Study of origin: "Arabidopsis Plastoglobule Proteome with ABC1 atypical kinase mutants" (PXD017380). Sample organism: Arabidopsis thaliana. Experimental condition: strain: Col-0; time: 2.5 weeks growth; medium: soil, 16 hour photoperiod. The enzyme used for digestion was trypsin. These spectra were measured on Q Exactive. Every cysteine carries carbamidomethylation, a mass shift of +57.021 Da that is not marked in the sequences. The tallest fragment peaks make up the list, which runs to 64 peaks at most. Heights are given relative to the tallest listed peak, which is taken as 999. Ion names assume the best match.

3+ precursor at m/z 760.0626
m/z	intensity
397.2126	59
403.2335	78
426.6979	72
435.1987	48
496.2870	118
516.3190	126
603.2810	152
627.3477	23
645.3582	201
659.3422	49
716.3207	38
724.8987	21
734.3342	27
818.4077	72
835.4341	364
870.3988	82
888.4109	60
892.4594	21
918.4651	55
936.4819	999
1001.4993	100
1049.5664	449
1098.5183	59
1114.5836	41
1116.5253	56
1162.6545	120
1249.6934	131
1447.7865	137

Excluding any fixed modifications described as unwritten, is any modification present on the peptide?
Yes, the peptide carries oxidation to kynurenine on W15.

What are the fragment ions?
- 403.2335: y3 +VER
- 516.3190: y4 +I
- 645.3582: y5 +E
- 835.4341: y6 +W[Trp->Kynurenin]
- 936.4819: y7 +T
- 1049.5664: y8 +I
- 1162.6545: y9 +L
- 1249.6934: y10 +S
- 1447.7865: y12 +PT
- 397.2126: b4
- 659.3422: b6 +VY
- 1116.5253: b11
- 627.3477: y5-H2O
- 818.4077: y6-NH3
- 918.4651: y7-H2O
- 1098.5183: b11-H2O
- 603.2810: internal-PAVYGD

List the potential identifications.
LDPAVYGDPTSLITW[Trp->Kynurenin]EIVER
Match probability: 0.90
Alternative assignments: none

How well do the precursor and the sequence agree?
Compared with the calculated m/z (760.0582), the error amounts to +5.7 ppm.

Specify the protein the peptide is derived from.
Lipoxygenase 2, chloroplastic (LOX2, P38418), residues 425 to 444 (other genes whose proteins hold it: 4).

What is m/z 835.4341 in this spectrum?
m/z 835.4341 = y6; the last 6 residues (WEIVER), charge 1+.